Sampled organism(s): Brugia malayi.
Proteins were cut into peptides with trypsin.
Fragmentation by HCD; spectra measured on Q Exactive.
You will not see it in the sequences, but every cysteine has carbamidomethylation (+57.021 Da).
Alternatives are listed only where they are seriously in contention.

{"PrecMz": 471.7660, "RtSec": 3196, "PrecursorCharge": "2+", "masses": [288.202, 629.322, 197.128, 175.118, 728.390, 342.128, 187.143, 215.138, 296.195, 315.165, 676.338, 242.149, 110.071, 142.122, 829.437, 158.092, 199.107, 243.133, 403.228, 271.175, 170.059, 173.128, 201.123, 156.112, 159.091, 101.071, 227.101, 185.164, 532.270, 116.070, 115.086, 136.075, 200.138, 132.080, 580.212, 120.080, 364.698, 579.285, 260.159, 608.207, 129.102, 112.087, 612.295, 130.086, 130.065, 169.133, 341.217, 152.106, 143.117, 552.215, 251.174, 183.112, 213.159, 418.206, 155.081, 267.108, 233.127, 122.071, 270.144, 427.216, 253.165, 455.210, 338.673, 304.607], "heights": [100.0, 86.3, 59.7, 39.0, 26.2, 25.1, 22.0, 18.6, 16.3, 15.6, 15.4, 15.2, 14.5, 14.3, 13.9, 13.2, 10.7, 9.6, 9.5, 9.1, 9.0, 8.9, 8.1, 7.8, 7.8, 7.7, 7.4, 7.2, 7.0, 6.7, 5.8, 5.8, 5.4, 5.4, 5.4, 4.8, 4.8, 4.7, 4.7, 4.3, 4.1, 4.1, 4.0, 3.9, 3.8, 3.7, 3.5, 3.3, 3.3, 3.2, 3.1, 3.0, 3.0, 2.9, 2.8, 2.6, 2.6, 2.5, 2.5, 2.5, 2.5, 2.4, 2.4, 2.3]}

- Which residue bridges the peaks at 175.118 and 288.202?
  Spacing 113.084 -> leucine or isoleucine (L/I), residue mass 113.084.

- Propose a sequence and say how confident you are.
    ITVPEDLR: almost certain

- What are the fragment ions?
  y1 = 175.118 | y2 = 288.202 | y3 = 403.228 | y4 = 532.270 | y5 = 629.322 | y5++ = 315.165 | y6 = 728.390 | y6++ = 364.698 | y7 = 829.437 | b2 = 215.138 | y1-NH3 = 158.092 | y2-NH3 = 271.175 | y5-NH3 = 612.295 | b2-H2O = 197.128 | b3-H2O = 296.195 | a2 = 187.143 | int TV-CO = 173.128 | int TV-H2O = 183.112 | int PE-CO = 199.107 | int TV = 201.123 | int PE = 227.101 | int PED = 342.128 | int TVPE = 427.216 | int PEDL = 455.210 | imm(R-NH3) = 112.087

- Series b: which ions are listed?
  b2.

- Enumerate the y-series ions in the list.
  y1, y2, y3, y4, y5, y6 and y7.

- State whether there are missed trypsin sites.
  None present.